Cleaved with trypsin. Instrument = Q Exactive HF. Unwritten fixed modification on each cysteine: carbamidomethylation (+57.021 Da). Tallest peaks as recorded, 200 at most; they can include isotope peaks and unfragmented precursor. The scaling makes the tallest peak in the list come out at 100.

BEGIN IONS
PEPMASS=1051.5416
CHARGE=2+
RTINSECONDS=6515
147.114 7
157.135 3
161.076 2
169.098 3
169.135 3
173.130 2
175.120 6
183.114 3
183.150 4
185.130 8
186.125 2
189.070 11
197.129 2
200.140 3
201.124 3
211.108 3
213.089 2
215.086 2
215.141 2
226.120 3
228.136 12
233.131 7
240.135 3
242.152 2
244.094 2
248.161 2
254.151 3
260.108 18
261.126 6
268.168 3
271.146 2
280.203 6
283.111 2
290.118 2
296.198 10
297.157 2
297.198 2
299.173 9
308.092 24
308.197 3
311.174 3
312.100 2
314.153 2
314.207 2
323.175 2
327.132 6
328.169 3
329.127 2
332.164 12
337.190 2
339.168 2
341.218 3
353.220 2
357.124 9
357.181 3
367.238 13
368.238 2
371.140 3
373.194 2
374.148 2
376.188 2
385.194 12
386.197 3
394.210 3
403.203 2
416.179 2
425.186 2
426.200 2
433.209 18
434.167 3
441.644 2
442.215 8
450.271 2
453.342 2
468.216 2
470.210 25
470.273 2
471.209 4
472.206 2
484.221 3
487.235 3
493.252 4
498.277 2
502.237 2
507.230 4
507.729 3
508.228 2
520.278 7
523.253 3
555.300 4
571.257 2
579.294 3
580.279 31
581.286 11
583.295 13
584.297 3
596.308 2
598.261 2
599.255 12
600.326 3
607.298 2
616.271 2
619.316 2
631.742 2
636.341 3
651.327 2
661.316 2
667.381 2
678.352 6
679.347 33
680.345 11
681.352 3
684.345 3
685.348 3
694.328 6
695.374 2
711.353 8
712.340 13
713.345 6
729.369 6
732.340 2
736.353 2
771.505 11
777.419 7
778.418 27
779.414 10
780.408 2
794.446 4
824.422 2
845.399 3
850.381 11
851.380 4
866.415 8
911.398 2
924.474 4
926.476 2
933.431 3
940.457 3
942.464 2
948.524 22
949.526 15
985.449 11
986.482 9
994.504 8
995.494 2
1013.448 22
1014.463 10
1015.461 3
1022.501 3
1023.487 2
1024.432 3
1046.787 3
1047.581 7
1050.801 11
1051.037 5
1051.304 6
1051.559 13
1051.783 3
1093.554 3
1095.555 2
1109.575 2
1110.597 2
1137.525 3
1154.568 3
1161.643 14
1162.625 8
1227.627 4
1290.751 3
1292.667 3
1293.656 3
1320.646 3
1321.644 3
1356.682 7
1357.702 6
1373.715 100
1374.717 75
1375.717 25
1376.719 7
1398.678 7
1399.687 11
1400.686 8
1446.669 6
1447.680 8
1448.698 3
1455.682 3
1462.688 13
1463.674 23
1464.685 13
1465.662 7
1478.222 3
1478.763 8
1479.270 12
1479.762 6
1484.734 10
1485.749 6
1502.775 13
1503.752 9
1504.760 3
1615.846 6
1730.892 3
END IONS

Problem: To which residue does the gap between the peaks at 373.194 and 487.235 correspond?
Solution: The gap is 114.041, which matches asparagine (N), residue mass 114.043.

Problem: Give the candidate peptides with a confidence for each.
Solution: GMALNLEPDNVGIVVFGNDK (confident, 99%)

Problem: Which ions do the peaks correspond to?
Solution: y1 147.11 | y3 376.19 | y4 433.21 | y5 580.28 | y6 679.35 | y7 778.42 | y9 948.52 | y10 1047.58 | y11 1161.64 | y13 1373.72 | y14 1502.78 | y15 1615.85 | b2 189.07 | b3 260.11 | b4 373.19 | b5 487.24 | b6 600.33 | b7 729.37 | b11 1154.57 | y4-NH3 416.18 | y13-NH3 1356.68 | y13-H2O²⁺ 678.35 | y14-H2O 1484.73 | b5-NH3 470.21 | b6-NH3 583.30 | b7-H2O 711.35 | b7-NH3 712.34 | b11-NH3 1137.53 | a2 161.08 | int AL-CO 157.14 | int AL 185.13 | int LN-CO 200.14 | int PD 213.09 | int LN 228.14 | int ALN 299.17 | int PDN 327.13 | int NLE-H2O 339.17 | int NLE 357.18 | int PDNV 426.20 | int PDNVGI 596.31 | b5-NH3 iso1 471.21 | y5 iso1 581.29 | b6-NH3 iso1 584.30 | y6 iso1 680.35 | y6 iso2 681.35 | b7-NH3 iso1 713.35 | y9 iso1 949.53 | y13 iso1 1374.72 | y13 iso2 1375.72 | y13 iso3 1376.72 | y14-H2O iso1 1485.75

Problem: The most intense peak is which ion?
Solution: The ion y13 gives the peak at m/z 1373.715; it corresponds to the last 13 residues (PDNVGIVVFGNDK), charge 1+.

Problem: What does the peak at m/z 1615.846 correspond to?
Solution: It is y15 at m/z 1615.846: the last 15 residues (LEPDNVGIVVFGNDK), charge 1+.

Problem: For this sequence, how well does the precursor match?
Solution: Taking 1051.5330 as the calculated m/z, the error equals +8.2 ppm.

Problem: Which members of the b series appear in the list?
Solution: b2, b3, b4, b5, b6, b7 and b11.